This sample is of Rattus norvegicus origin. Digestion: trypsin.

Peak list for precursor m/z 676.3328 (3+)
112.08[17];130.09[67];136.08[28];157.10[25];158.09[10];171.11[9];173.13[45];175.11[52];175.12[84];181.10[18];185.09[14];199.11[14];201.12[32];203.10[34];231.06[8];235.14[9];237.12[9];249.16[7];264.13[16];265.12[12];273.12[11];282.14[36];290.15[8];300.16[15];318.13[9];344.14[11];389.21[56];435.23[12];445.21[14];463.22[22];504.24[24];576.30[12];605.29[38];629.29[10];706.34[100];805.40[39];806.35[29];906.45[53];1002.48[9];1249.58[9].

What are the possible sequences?
TTPTTYIDDITVTTDVDR
Assignment confidence: secure

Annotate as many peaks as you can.
immonium Y 136.08
y1-NH3 158.09
internal-TP-CO 171.11
internal-TV-CO 173.13
a2 175.11
y1 175.12
internal-TP-H2O 181.10
b2-H2O 185.09
internal-TP 199.11
internal-TV 201.12
b2 203.10
internal-DD 231.06
internal-TY-CO 237.12
internal-TY 265.12
y2-NH3 273.12
b3-H2O 282.14
y2 290.15
b3 300.16
internal-TTD 318.13
internal-IDD 344.14
y3 389.21
internal-PTTY 463.22
y4 504.24
internal-PTTYI 576.30
y5 605.29
y6 706.34
y7 805.40
y8 906.45
y11 1249.58

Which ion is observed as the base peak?
What appears at m/z 706.34 is y6, namely the last 6 residues (TTDVDR), charge 1+.

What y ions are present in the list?
y1, y2, y3, y4, y5, y6, y7, y8 and y11.

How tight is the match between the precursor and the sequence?
Computed m/z 676.3320, giving +1.1 ppm error.

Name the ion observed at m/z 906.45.
The peak at m/z 906.45 belongs to y8, i.e. the last 8 residues (TVTTDVDR), charge 1+.